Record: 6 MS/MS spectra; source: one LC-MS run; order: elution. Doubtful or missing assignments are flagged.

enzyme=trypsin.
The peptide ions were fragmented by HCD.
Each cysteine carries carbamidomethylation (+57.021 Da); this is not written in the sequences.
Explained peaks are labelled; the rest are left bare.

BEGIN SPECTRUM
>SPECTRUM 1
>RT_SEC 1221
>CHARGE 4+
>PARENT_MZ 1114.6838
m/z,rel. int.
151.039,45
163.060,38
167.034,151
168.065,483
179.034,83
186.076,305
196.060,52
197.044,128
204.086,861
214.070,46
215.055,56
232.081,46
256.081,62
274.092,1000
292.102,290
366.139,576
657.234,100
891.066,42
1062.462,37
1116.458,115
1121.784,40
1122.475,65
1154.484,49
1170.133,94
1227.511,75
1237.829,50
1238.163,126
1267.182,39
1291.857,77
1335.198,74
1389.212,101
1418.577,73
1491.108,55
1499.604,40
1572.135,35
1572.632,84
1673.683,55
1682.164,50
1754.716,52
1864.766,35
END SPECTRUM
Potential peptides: no reliable match
Observed mass: 4454.706 Da

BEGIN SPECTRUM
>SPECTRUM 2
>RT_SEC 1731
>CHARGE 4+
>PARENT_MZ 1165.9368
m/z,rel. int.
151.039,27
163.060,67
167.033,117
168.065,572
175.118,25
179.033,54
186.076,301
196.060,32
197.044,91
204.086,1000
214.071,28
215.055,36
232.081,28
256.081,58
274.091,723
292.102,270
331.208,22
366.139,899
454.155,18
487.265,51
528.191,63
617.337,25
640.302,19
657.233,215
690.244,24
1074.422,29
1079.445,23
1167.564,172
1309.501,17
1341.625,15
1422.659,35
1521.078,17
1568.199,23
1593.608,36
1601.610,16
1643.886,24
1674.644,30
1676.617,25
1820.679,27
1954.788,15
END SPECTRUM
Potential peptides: none found
Observed mass: 4659.718 Da

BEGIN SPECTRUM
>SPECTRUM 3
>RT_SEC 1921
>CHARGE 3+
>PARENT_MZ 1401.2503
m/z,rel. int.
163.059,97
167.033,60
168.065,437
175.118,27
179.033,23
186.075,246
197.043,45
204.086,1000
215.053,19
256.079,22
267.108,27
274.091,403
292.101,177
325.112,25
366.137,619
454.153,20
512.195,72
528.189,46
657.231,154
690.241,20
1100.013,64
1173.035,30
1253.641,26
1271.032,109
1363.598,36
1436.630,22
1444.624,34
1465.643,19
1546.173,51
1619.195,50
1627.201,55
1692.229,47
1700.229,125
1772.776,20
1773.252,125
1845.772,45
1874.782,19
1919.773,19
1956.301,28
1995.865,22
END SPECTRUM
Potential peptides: unidentified
Observed mass: 4200.729 Da

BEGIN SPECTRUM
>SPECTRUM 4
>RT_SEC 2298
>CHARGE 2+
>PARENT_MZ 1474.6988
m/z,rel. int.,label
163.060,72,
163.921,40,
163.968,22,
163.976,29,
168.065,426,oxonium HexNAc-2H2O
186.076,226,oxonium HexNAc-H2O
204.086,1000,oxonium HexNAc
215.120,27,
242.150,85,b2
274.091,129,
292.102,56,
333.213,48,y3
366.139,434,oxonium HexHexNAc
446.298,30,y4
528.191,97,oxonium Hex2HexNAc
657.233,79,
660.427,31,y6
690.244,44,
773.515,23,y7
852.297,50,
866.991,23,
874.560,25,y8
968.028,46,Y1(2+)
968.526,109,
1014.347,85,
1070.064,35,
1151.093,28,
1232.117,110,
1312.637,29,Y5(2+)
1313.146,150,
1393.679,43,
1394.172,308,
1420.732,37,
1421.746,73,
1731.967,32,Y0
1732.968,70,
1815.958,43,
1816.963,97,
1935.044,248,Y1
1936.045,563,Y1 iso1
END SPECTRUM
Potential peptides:
1. LQLSNGNMTLTLLSVK carrying about 1216 Da of N-glycan of unsettled composition (confidence 90%)
Observed mass: 2947.383 Da

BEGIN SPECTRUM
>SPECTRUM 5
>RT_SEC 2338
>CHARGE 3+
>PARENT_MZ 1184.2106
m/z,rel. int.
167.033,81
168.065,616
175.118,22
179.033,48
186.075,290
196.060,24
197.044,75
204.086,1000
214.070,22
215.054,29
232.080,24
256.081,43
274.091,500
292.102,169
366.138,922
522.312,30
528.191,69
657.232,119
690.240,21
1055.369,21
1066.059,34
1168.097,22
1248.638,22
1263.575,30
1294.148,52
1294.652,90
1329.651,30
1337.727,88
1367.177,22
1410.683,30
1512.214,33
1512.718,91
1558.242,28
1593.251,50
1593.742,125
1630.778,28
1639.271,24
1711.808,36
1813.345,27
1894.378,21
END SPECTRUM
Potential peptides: none found
Observed mass: 3549.610 Da

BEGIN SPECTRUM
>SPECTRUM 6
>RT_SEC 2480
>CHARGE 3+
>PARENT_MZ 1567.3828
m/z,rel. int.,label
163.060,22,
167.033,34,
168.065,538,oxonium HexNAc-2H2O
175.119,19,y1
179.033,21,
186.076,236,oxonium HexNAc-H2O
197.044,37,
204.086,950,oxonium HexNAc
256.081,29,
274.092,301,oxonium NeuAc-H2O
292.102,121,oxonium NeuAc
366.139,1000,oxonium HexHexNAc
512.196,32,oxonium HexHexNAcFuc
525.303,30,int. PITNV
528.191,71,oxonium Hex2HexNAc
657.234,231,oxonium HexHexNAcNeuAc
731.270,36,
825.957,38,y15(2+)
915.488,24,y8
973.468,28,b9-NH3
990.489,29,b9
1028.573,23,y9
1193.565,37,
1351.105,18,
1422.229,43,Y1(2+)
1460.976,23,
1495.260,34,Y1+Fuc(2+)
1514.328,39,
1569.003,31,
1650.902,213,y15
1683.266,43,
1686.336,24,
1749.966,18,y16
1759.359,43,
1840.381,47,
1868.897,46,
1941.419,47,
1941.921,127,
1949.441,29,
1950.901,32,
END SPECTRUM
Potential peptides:
1. SN[Glycan:HexNAc4Hex5Fuc1NeuAc1]YTPITNVPPEVTVLTNSPVELR (confidence 90%)
PTMs: an N-glycan of composition HexNAc4Hex5Fuc1NeuAc1 on N2 | Molecular formula: C196H319N35O96 | Observed mass: 4699.127 Da